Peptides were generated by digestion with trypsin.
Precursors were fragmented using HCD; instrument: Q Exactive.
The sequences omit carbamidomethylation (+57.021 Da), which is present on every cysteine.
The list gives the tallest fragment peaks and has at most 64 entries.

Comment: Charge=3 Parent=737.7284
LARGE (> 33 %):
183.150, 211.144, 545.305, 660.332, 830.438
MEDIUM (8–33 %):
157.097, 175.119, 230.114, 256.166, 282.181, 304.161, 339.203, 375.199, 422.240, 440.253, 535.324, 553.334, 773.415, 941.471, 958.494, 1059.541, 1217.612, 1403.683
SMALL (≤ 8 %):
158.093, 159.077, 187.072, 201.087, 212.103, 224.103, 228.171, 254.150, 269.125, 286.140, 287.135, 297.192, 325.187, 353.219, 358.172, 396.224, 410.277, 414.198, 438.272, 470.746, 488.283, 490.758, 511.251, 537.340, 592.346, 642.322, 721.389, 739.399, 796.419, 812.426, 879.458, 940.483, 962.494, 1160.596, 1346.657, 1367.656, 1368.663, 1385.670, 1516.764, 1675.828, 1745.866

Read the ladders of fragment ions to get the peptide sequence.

The precursor's neutral mass is 2210.163 Da, given m/z 737.7284 and charge 3+.

y ladder from the C-terminus, baseline water + proton = 19.018:
y1 175.119: +156.101 = R
y2 304.161: +129.042 = E
y3 375.199: +71.038 = A
y4 488.283: +113.084 = L/I
y5 545.305: +57.022 = G
y6 660.332: +115.027 = D
y7 773.415: +113.083 = L/I
y8 830.438: +57.023 = G
y9 958.494: +128.056 = Q
y10 1059.541: +101.047 = T
y11 1160.596: +101.055 = T
y12 1217.612: +57.016 = G
y13 1346.657: +129.045 = E
y14 1403.683: +57.026 = G
y15 1516.764: +113.081 = L/I
y ion 1745.866: +229.102 = a gap that fits Q + T (order open)
Gap between the last y ion and the whole peptide (MH+): 465.30 = residues left unassigned

b series read N-terminus first; origin at a proton (1.007):
b ion 157.097: +156.090 = a gap that fits R, or G + V (order open)
b ion 256.166: +99.069 = V
b ion 353.219: +97.053 = P
b ion 537.340: +184.121 = a gap that fits A + L/I (order open)

Given the precursor mass, the b ion at 353.219 and the y ion at 1745.866 break bonds that are 113.09 apart: L/I
Given the precursor mass, the b ion at 537.340 and the y ion at 1745.866 break bonds that are 71.03 apart: A
Given the precursor mass, the b ion at 537.340 and the y ion at 1516.764 break bonds that are 158.07 apart: a gap that fits A + S, or G + T (order open)

Reading, N- to C-terminus: [156.090]VPLA[158.07]LGEGTTQGLDGLAER (unresolved stretches are given as masses). L stands for leucine or isoleucine, which have the same mass.

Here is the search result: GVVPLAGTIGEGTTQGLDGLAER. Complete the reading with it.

156.090 = GV (calculated 156.090)
158.07 = GT (calculated 158.069)
Its calculated mass is 2210.154 Da, and the precursor gives 2210.163.

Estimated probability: 0.99
Peaks accounted for: b2 = 157.097; y1-NH3 = 158.093; int(GT) = 159.077; y1 = 175.119; int(PL-CO) = 183.150; int(GE) = 187.072; int(AE) = 201.087; int(PL) = 211.144; int(TQ-H2O) = 212.103; a3 = 228.171; int(TQ) = 230.114; b3 = 256.166; int(PLA) = 282.181; int(GLD) = 286.140; y2-NH3 = 287.135; y2 = 304.161; int(PLAG) = 339.203; b4 = 353.219; y3-NH3 = 358.172; y3 = 375.199; int(QGLD) = 414.198; int(PLAGT) = 440.253; y9-H2O²⁺ = 470.746; y4 = 488.283; b6 = 537.340; y5 = 545.305; int(PLAGTI) = 553.334; y6-H2O = 642.322; y6 = 660.332; y7 = 773.415; y8-H2O = 812.426; y8 = 830.438; y9-H2O = 940.483; y9-NH3 = 941.471; y9 = 958.494; y10 = 1059.541; y11 = 1160.596; y12 = 1217.612; y13 = 1346.657; y14-H2O = 1385.670; y14 = 1403.683; y15 = 1516.764; y18 = 1745.866